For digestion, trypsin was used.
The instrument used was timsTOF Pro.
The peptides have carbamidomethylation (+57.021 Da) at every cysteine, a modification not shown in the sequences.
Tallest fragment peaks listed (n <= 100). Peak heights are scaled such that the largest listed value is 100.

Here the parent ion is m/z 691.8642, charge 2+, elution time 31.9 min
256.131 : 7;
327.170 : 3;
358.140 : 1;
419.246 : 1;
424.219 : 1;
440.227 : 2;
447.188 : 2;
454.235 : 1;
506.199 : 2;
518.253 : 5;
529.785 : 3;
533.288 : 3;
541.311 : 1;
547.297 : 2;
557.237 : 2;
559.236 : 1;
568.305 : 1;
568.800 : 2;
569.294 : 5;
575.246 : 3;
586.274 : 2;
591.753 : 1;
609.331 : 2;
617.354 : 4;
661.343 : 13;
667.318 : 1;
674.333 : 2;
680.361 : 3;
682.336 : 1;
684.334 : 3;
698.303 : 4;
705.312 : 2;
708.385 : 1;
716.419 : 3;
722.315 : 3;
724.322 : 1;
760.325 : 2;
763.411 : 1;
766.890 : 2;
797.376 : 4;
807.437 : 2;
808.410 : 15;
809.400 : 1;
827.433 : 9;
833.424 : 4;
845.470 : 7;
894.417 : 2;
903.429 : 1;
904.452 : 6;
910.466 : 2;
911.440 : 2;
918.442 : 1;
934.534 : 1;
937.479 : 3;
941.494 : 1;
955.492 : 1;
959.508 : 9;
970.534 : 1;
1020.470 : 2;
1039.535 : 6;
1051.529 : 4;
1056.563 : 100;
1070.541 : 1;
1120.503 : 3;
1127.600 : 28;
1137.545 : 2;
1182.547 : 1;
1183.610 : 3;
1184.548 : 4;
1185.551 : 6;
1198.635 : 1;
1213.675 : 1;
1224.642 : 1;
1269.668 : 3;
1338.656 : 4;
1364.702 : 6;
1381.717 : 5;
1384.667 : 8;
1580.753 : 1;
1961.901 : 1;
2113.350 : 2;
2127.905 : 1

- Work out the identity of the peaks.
    617.35 y5
  716.42 y6
  845.47 y7
  959.51 y8
  1056.56 y9
  1127.60 y10
  1198.64 y11
  1269.67 y12
  256.13 b3
  327.17 b4
  424.22 b5
  941.49 y8-18
  1039.54 y9-17
  698.30 internal PNEVEE

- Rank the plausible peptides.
  (ac)-AAAAPNEVEEVIK
Reliability: 99%

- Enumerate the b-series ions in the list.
  b3, b4 and b5.

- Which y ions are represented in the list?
  y5, y6, y7, y8, y9, y10, y11 and y12.

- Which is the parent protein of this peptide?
  Roadblock/LAMTOR2 domain-containing protein (AM587_10008999, A0A0W8C9E5), residues 2 to 14 (shared; other genes: 3).